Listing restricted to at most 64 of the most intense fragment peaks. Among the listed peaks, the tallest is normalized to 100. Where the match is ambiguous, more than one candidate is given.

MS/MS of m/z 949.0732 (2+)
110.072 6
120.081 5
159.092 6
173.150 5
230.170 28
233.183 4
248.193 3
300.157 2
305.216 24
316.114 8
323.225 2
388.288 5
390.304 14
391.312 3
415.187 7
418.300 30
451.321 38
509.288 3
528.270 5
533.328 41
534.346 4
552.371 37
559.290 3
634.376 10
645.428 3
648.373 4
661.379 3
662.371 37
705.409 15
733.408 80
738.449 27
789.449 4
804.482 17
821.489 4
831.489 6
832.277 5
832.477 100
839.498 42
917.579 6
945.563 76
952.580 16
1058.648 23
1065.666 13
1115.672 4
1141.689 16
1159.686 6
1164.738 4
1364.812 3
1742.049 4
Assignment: (+304.21)-IDEAVLITWTK(+304.21)
Posterior probability: 0.99
Other contenders: -
Modifications: a TMTpro tag on the N-terminus and a TMTpro tag on K11; Chemical formula: C76[13C]14H147N15[15N]4O24; Matched intensity: 86%; Protein's organism: Mus musculus; Measured neutral mass: 1896.132 Da; Residues the ladder does not order: none
Matched peaks: 159.092 = imm(W) | 300.157 = int EAV | 305.216 = cleaved tag | 316.114 = int DEA | 390.304 = a1 | 415.187 = int DEAV | 418.300 = b1 | 451.321 = y1 | 533.328 = b2 | 552.371 = y2 | 634.376 = a3 | 662.371 = b3 | 705.409 = a4 | 733.408 = b4 | 738.449 = y3 | 804.482 = a5 | 821.489 = y4-H2O | 832.477 = b5 | 839.498 = y4 | 945.563 = b6 | 952.580 = y5 | 1058.648 = b7 | 1065.666 = y6 | 1141.689 = b8-H2O | 1159.686 = b8 | 1164.738 = y7 | 1364.812 = y9

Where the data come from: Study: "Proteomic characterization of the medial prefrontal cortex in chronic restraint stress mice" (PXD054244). Taxon: Mus musculus. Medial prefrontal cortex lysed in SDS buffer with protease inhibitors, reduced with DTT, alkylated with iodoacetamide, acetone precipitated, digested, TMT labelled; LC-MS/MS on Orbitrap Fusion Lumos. Conditions of this sample: material: medial prefrontal cortex. For digestion, trypsin was used. MS instrument: Orbitrap Fusion Lumos.